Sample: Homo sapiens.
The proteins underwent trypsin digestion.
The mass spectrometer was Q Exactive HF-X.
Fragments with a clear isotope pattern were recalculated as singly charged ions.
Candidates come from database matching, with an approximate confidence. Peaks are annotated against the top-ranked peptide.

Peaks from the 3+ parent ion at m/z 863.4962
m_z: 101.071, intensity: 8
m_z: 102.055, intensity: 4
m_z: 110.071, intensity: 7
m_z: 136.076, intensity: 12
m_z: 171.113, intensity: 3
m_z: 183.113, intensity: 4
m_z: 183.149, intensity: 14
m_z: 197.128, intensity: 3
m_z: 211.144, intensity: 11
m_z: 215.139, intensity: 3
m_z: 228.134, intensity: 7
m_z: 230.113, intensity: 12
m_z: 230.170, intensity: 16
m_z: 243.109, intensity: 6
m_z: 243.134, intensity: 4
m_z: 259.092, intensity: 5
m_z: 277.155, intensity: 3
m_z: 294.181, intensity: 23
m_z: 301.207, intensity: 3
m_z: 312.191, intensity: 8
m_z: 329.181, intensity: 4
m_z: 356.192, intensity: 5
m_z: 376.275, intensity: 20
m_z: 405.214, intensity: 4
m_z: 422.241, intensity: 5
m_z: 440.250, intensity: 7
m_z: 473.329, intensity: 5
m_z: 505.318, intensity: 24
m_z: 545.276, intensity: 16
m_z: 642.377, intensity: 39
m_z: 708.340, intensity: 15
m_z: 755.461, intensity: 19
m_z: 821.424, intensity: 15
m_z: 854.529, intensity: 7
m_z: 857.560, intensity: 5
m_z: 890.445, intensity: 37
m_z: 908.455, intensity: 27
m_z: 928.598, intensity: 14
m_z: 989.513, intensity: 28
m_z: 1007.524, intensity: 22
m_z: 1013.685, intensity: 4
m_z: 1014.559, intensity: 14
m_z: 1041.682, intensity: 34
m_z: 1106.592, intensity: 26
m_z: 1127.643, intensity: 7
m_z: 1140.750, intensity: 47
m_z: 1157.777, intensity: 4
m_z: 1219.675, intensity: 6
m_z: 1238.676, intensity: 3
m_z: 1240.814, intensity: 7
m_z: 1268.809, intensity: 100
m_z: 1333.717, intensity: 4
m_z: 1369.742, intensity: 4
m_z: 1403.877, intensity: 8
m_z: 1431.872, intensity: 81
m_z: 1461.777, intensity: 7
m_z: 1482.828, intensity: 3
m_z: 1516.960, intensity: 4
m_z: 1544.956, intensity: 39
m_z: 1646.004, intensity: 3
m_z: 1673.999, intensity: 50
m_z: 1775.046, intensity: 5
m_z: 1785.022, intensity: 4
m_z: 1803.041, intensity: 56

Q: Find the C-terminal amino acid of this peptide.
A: It is serine (S).

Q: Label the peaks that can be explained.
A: {"b1 +(+229.16)-A": 301.207, "b4 +K(+229.16)AQ": 857.560, "b5 +A": 928.598, "b6 +L": 1041.682, "b7 +V": 1140.750, "b8 +Q": 1268.809, "b9 +Y": 1431.872, "b10 +L": 1544.956, "b11 +E": 1673.999, "b12 +E": 1803.041, "y3-H2O": 230.113, "y4-H2O": 329.181, "b12-H2O": 1785.022, "a6": 1013.685, "a8": 1240.814, "a9": 1403.877, "a10": 1516.960, "a11": 1646.004, "a12": 1775.046, "int. VA": 171.113, "int. PL-CO": 183.149, "int. LT-H2O": 197.128, "int. PL": 211.144, "int. LT": 215.139, "int. VQ": 228.134, "int. LE": 243.134, "int. EE": 259.092, "int. YL": 277.155, "int. PLT-H2O": 294.181, "int. PLT": 312.191, "int. QYL": 405.214, "int. PLTQ": 440.250, "imm Q": 101.071, "imm E": 102.055, "imm Y": 136.076, "cleaved tag": 230.170}

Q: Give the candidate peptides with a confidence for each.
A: (+229.16)-AK(+229.16)AQALVQYLEEPLTQVAAS (very high, 99%)

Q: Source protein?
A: Ragulator complex protein LAMTOR2 (LAMTOR2, Q9Y2Q5), residues 106 to 125.

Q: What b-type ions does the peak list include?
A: b1, b4, b5, b6, b7, b8, b9, b10, b11 and b12.

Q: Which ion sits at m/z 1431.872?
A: Identity of m/z 1431.872: b9 - the first 9 residues (AKAQALVQY), charge 1+.